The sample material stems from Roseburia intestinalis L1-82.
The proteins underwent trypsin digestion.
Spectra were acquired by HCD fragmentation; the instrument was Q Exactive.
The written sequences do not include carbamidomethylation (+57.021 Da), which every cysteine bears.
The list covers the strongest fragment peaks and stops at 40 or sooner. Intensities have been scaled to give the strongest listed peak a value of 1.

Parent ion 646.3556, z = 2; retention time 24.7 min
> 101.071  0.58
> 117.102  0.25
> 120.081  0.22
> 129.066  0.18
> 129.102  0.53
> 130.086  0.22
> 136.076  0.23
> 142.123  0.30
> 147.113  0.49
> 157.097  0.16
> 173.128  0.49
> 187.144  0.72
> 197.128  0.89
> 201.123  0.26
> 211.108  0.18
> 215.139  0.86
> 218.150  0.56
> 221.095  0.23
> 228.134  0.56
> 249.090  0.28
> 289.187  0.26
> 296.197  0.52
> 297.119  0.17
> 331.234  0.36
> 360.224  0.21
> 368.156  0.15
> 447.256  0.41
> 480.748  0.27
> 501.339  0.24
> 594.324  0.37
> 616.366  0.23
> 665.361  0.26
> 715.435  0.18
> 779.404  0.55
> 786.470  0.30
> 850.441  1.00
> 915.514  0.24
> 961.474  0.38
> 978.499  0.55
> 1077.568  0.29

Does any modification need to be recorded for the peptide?
Modifications to report: none.

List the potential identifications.
LTVQANAFSAAAK
Est. probability: 99%

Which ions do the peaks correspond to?
850.44 y9, 197.13 b2-H2O, 215.14 b2, 187.14 a2, 101.07 Q immonium, 228.13 int(VQ), 218.15 y2, 779.40 y8, 978.50 y10, 129.10 y1-H2O, 296.20 b3-H2O, 147.11 y1, 447.26 y5, 961.47 y10-NH3, 594.32 y6, 1077.57 y11, 480.75 y10-H2O^2, 289.19 y3, 201.12 y2-NH3, 665.36 y7, 130.09 y1-NH3, 120.08 F immonium, 360.22 y4
Looks chimeric with: M(+15.99)TQEAVDGILAK, 2+, precursor 646.33. Ions: 249.09 b2, 331.23 y3, 501.34 y5, 616.37 y6, 715.44 y7, 786.47 y8, 915.51 y9